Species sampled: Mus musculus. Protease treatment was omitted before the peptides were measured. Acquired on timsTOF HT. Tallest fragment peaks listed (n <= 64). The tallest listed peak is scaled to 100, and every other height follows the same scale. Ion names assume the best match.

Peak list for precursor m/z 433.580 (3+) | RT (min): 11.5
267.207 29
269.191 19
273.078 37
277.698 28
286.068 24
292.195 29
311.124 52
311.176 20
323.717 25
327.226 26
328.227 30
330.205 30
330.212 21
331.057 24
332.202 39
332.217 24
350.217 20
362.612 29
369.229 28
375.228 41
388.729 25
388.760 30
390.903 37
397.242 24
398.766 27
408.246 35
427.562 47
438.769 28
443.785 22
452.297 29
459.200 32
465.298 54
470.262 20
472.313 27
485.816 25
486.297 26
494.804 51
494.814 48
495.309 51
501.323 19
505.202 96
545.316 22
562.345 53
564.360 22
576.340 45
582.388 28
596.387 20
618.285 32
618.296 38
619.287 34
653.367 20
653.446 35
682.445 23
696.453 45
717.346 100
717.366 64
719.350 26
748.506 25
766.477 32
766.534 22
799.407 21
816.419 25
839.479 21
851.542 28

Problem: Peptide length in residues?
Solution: 11 residues in total.

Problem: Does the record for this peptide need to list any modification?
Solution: No modifications to list.

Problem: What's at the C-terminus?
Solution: Glutamate [E].

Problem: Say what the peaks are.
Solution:
311.124	y2
505.202	y4
618.285	y5
717.366	y6
816.419	y7
494.804	b9 2+
576.340	b10 2+
465.298	b4-H2O
564.360	b5-H2O
332.217	b6-H2O 2+
388.760	b7-H2O 2+
486.297	b9-NH3 2+
350.217	internal VLH
397.242	internal PTVV
495.309	b9 2+ isotope

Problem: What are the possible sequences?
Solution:
  RKPTVVLHGYE (prob. 99%)

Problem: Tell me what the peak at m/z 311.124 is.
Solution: That's y2 at m/z 311.124, in other words the last 2 residues (YE), charge 1+.